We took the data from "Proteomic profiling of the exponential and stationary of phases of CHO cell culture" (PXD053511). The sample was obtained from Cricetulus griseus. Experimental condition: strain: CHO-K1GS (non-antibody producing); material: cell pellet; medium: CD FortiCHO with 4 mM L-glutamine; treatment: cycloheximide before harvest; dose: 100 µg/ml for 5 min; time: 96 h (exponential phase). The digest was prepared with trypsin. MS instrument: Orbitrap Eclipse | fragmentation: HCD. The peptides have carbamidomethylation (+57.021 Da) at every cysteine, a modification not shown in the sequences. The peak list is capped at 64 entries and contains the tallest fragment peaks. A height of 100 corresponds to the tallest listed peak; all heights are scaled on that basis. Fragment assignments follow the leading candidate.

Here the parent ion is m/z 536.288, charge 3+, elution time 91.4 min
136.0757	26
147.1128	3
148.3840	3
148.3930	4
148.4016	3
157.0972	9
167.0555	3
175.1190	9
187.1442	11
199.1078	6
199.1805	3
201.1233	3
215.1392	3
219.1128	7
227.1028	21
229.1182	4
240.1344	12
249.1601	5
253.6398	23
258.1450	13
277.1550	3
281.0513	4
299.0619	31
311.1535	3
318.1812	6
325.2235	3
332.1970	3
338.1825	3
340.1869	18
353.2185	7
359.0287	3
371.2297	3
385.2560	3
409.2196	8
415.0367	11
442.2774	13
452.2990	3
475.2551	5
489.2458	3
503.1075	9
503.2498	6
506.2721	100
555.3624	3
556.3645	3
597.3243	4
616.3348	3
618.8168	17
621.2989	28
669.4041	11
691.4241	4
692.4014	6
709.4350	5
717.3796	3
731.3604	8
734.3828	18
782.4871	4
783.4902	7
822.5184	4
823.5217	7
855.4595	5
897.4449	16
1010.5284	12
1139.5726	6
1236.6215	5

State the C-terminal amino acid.
Arginine, i.e. R.

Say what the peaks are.
Y immonium 136.0757; b2 157.0972; y1 175.1190; TL-CO internal 187.1442; PE-CO internal 199.1078; VT internal 201.1233; TL internal 215.1392; PE internal 227.1028; LD internal 229.1182; b3-H2O 240.1344; LY-CO internal 249.1601; y4^2+ 253.6398; b3 258.1450; LY internal 277.1550; y5^2+ 311.1535; y2 338.1825; LPE internal 340.1869; b4-H2O 353.2185; b4 371.2297; y3 409.2196; y4-NH3 489.2458; PELY internal 503.2498; y4 506.2721; b6 597.3243; PELYL internal 616.3348; y10^2+ 618.8168; y5 621.2989; b7-H2O 692.4014; PELYLD internal 731.3604; y6 734.3828; b8-H2O 855.4595; y7 897.4449; y8 1010.5284; y9 1139.5726; y10 1236.6215

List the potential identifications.
GVTLPELYLDPAYR
Estimated confidence: confident
Not ruled out: none close
Likely interfering peptide: RVPVLGSLLNLPGIR/3 at m/z 535.34, with y4 442.2774; b4 452.2990; y5 555.3624; y6 669.4041; b7 709.4350; y7 782.4871; b8 822.5184